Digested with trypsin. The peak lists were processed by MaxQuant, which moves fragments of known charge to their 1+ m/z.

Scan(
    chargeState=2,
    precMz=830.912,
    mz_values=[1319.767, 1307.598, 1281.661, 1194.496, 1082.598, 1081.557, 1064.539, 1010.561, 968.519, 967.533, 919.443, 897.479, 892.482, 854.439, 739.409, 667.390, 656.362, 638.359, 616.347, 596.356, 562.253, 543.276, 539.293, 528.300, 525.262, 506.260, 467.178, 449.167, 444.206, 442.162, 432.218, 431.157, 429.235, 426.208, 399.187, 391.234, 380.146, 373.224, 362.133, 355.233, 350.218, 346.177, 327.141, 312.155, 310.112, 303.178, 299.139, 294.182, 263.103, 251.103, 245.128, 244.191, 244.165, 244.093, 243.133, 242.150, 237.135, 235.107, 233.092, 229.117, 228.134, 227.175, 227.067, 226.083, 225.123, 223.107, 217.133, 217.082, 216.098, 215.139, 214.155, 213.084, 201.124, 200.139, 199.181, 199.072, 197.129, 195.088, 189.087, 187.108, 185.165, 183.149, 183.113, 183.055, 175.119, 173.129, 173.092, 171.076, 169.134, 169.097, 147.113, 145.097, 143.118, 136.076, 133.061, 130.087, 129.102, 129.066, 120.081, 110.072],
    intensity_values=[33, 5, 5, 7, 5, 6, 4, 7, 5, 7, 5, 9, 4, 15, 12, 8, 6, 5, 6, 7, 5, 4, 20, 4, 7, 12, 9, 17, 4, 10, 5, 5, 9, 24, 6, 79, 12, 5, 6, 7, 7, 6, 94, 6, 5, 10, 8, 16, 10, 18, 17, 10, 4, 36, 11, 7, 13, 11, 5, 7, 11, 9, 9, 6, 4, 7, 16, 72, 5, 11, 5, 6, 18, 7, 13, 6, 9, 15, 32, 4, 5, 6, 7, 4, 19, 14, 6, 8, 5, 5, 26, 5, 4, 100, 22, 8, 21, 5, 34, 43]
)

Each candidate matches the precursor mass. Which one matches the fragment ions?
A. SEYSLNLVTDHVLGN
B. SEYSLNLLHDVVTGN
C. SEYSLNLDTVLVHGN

Candidate C, SEYSLNLDTVLVHGN. Matched b and y fragment ions: 9 for A, 8 for B and 12 for C.

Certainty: secure, 99%
Assignments:
136.076  immonium Y
327.141  y3
217.082  b2
110.072  immonium H
189.087  a2
426.208  y4
133.061  y1
539.293  y5
449.167  b4-H2O
854.439  y8
739.409  y7
380.146  b3
467.178  b4
429.235  int LDTV
350.218  int LVH
967.533  y9
362.133  b3-H2O
199.072  b2-H2O
1081.557  y10
310.112  y3-NH3
638.359  y6
562.253  b5-H2O
1064.539  y10-NH3
444.206  int NLDT